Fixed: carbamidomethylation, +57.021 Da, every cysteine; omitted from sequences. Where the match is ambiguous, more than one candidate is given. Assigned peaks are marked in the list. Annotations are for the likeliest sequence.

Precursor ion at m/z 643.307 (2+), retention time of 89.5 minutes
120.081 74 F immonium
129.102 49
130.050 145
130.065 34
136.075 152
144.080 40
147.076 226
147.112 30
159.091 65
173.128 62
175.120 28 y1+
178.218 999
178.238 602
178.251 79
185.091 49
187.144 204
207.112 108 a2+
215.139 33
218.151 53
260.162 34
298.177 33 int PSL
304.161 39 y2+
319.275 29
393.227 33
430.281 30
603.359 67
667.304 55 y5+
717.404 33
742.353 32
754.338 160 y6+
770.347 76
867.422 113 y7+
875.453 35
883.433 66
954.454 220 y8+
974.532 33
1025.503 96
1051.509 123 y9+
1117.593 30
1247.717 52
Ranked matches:
#1 SFPSLSSFEER 0.99
Mods: none; Theoretical neutral mass: 1284.5986 Da; Share of listed intensity explained: 22%; Bond coverage: 7 of 10; Neutral mass: 1284.599 Da; Order not fixed by the main ion series: S1-F2, S7-E9

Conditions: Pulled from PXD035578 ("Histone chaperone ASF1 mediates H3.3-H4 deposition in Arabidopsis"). Organism of origin: Arabidopsis thaliana. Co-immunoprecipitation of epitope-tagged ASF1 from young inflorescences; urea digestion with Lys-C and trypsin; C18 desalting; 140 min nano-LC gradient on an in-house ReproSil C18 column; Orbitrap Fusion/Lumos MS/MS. Recorded for this sample: strain: Col-0; method: IP-MS, 140 min gradient, Orbitrap. Enzyme: trypsin. Fragmentation type: HCD.